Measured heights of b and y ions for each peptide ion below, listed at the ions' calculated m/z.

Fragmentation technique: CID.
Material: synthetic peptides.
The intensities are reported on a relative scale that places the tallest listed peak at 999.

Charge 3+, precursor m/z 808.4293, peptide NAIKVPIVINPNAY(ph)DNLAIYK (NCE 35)
299.17 <10> b3, 310.18 <50> y2, 418.73 <10> y7++, 423.26 <20> y3, 474.82 <20> b9++, 494.30 <20> y4
526.33 <30> b5, 531.84 <10> b10++, 580.36 <60> b11++, 632.78 <10> y10++, 637.39 <10> b12++, 672.90 <130> b13++
681.31 <999> y11++, 721.42 <30> y6, 736.47 <30> b7, 738.33 <140> y12++, 794.87 <50> y13++, 835.54 <90> b8
836.45 <60> y7, 844.41 <10> y14++, 948.62 <110> b9, 949.48 <90> y16++, 965.50 <20> b17++, 1001.01 <30> b18++
1057.56 <80> b19++, 1062.67 <220> b10, 1079.48 <40> y8, 1119.60 <10> y19++, 1139.09 <20> b20++, 1150.52 <60> y9
1264.56 <10> y10, 1344.80 <10> b13, 1361.61 <50> y11

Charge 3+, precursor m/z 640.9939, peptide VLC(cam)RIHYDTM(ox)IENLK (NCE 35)
213.16 <31> b2, 260.20 <62> y2, 374.24 <94> y3, 390.22 <500> b6++, 432.73 <62> y7++, 471.75 <343> b7++
503.28 <125> y4, 529.29 <843> b4, 571.77 <156> y9++, 579.79 <187> b9++, 616.37 <219> y5, 653.31 <156> b10++
696.85 <62> y11++, 709.85 <125> b11++, 763.40 <125> y6, 774.90 <250> y12++, 779.43 <437> b6, 831.39 <406> b13++
854.91 <999> y13++, 864.45 <312> y7, 887.93 <343> b14++, 911.45 <250> y14++, 942.50 <31> b7, 979.48 <312> y8
1057.52 <62> b8, 1142.54 <187> y9

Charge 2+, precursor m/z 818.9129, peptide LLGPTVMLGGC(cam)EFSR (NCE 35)
262.15 <20> y2, 409.22 <60> y3, 482.30 <10> b5, 528.73 <10> y9++, 538.26 <60> y4, 581.37 <230> b6
628.79 <10> y11++, 677.32 <390> y12++, 698.29 <80> y5, 705.83 <999> y13++, 712.41 <140> b7, 755.31 <290> y6
762.37 <120> y14++, 812.34 <689> y7, 825.49 <20> b8, 882.51 <60> b9, 925.42 <480> y8, 939.53 <20> b10
1056.46 <899> y9, 1099.56 <20> b11, 1155.53 <120> y10, 1228.61 <30> b12, 1256.58 <30> y11, 1353.63 <40> y12
1375.67 <30> b13, 1410.65 <120> y13, 1462.71 <20> b14

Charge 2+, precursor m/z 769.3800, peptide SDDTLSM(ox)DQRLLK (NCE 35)
419.14 <105> b4, 503.77 <105> y8++, 529.38 <158> y4, 532.22 <158> b5, 560.31 <105> y9++, 583.24 <263> b10++
610.84 <631> y10++, 639.79 <158> b11++, 657.44 <789> y5, 668.35 <999> y11++, 696.33 <53> b12++, 881.32 <210> b8
919.50 <105> y7, 1006.53 <473> y8, 1119.62 <53> y9, 1165.48 <105> b10, 1278.56 <158> b11, 1391.65 <315> b12

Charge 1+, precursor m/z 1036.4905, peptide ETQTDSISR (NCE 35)
375.24 <20> y3, 462.27 <999> y4, 575.23 <10> b5, 577.29 <30> y5, 678.34 <20> y6, 775.35 <20> b7
806.40 <20> y7, 907.45 <460> y8

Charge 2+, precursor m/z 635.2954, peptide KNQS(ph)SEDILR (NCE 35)
243.15 <200> b2, 288.20 <230> y2, 313.12 <30> b5++, 371.20 <60> b3, 401.29 <999> y3, 435.16 <30> b7++
491.70 <20> b8++, 514.23 <130> y8++, 516.31 <370> y4, 538.20 <70> b4, 548.24 <10> b9++, 571.25 <649> y9++
625.23 <90> b5, 645.36 <130> y5, 732.39 <679> y6, 754.28 <180> b6, 869.30 <440> b7, 899.39 <310> y7
982.39 <150> b8, 1027.45 <80> y8, 1095.47 <190> b9, 1141.49 <360> y9

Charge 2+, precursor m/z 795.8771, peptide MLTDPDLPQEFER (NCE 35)
245.13 <50> b2, 304.16 <20> y2, 346.18 <40> b3, 451.23 <70> y3, 461.21 <200> b4, 558.26 <10> b5
565.78 <390> y9++, 580.27 <40> y4, 623.29 <50> y10++, 673.29 <170> b6, 708.33 <20> y5, 730.36 <50> y12++
786.37 <669> b7, 805.38 <899> y6, 883.42 <10> b8, 918.47 <160> y7, 1011.48 <20> b9, 1033.49 <70> y8
1130.55 <999> y9, 1140.52 <50> b10, 1245.57 <160> y10, 1287.59 <30> b11, 1346.62 <190> y11, 1416.64 <40> b12

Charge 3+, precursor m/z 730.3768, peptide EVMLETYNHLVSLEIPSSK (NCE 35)
229.12 <20> b2, 321.18 <20> y3, 330.68 <40> y6++, 360.16 <20> b3, 387.22 <40> y7++, 418.23 <340> y4
430.74 <80> y8++, 473.24 <20> b4, 480.27 <10> y9++, 531.31 <240> y5, 559.25 <10> b9++, 602.29 <110> b5
605.35 <30> y11++, 615.79 <180> b10++, 660.36 <400> y6, 662.37 <40> y12++, 665.33 <320> b11++, 703.33 <40> b6
708.85 <300> b12++, 743.90 <150> y13++, 765.39 <50> b13++, 773.44 <140> y7, 794.42 <529> y14++, 829.91 <220> b14++
858.94 <699> y15++, 860.47 <999> y8, 866.40 <20> b7, 886.45 <200> b15++, 915.49 <190> y16++, 934.98 <10> b16++
959.54 <80> y9, 978.49 <40> b17++, 980.44 <20> b8, 981.01 <450> y17++, 1022.01 <60> b18++, 1030.54 <30> y18++
1230.58 <30> b10, 1329.65 <40> b11

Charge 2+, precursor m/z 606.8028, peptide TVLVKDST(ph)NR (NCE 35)
175.12 <40> y1, 201.12 <210> b2, 271.19 <10> b5++, 289.16 <599> y2, 314.21 <470> b3, 372.22 <120> b7++
400.67 <80> y6++, 413.28 <320> b4, 450.20 <220> y7++, 462.73 <10> b8++, 470.18 <60> y3, 506.74 <999> y8++
519.75 <30> b9++, 541.37 <130> b5, 556.28 <120> y9++, 557.21 <519> y4, 656.40 <470> b6, 672.23 <360> y5
743.43 <120> b7, 800.33 <500> y6, 899.40 <280> y7, 924.44 <70> b8, 1012.48 <180> y8, 1038.49 <130> b9

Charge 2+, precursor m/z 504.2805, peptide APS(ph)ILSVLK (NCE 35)
147.11 <20> y1, 169.10 <100> b2, 260.20 <90> y2, 280.19 <20> y5++, 336.10 <30> b3, 359.27 <40> y3
420.24 <140> y7++, 446.30 <230> y4, 468.76 <999> y8++, 559.38 <280> y5, 562.26 <40> b5, 672.47 <80> y6
839.46 <120> y7, 861.45 <10> b8

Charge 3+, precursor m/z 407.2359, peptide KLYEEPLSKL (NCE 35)
132.10 <50> y1, 242.19 <50> b2, 260.20 <30> y2, 279.19 <999> y5++, 332.17 <210> b5++, 343.71 <10> y6++
347.23 <150> y3, 380.70 <50> b6++, 437.24 <70> b7++, 460.31 <100> y4, 480.76 <50> b8++, 489.76 <10> y8++
534.29 <120> b4, 544.80 <60> b9++, 546.30 <60> y9++, 557.37 <300> y5, 663.33 <380> b5, 760.39 <20> b6

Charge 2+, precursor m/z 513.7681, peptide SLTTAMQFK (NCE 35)
201.12 <200> b2, 294.18 <67> y2, 302.17 <100> b3, 413.71 <233> y7++, 422.24 <67> y3, 474.26 <133> b5
553.28 <300> y4, 605.30 <33> b6, 624.32 <200> y5, 725.37 <300> y6, 733.35 <33> b7, 826.41 <999> y7
880.42 <33> b8

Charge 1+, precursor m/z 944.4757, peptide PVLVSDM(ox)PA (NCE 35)
310.21 <30> b3, 334.14 <50> y3, 409.28 <80> b4, 449.17 <40> y4, 496.31 <100> b5, 536.20 <100> y5
611.34 <410> b6, 635.27 <190> y6, 748.35 <80> y7, 758.38 <999> b7, 847.42 <10> y8, 855.43 <120> b8

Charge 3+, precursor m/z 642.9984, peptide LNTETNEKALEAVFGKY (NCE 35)
182.08 <10> y1, 310.18 <20> y2, 329.18 <20> b3, 367.20 <110> y3, 458.22 <20> b4, 463.75 <10> y8++
501.25 <20> b9++, 514.27 <240> y4, 557.79 <60> b10++, 559.27 <10> b5, 563.32 <10> y10++, 613.33 <140> y5
622.31 <70> b11++, 627.84 <20> y11++, 657.83 <90> b12++, 684.37 <120> y6, 707.36 <190> b13++, 735.39 <90> y13++
780.90 <270> b14++, 799.91 <120> y14++, 802.36 <10> b7, 809.41 <100> b15++, 813.41 <80> y7, 850.43 <220> y15++
873.46 <999> b16++, 907.45 <40> y16++, 926.50 <10> y8, 1001.49 <20> b9, 1114.57 <20> b10, 1413.72 <20> b13